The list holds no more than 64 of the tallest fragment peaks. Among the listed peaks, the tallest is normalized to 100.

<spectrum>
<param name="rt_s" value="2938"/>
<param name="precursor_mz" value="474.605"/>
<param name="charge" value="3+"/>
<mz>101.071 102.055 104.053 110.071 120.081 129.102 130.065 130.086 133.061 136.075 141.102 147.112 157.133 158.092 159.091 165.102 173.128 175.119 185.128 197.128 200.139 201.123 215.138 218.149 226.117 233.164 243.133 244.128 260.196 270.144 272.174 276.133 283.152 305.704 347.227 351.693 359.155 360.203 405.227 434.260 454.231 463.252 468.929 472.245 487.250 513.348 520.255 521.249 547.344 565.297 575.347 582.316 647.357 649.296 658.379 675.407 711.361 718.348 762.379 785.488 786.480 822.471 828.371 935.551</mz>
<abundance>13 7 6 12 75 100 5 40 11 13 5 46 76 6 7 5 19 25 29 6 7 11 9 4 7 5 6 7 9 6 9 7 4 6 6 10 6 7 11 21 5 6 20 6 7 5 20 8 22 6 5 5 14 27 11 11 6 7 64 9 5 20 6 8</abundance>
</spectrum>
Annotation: 147.112 y1; 260.196 y2; 347.227 y3; 434.260 y4; 547.344 y5; 675.407 y6; 822.471 y7; 935.551 y8; 647.357 y11++; 244.128 b2; 359.155 b3; 487.250 b4; 129.102 y1-H2O; 130.086 y1-NH3; 658.379 y6-NH3; 226.117 b2-H2O; 468.929 precursor-NH3+++; 101.071 imm Q; 120.081 imm F
ID: KDDKLFQLSSLK
Probability correct: 0.99
Alternatives: -
Share of listed intensity explained: 46%
Bond coverage: 11 of 11
Protein: Fibrous sheath-interacting protein 2 (FSIP2, Q5CZC0)
Residues: 5622-5633
Neutral mass: 1420.793 Da

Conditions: This sample is of Homo sapiens origin. The peptides come from proteins digested with trypsin. Acquired with HCD fragmentation.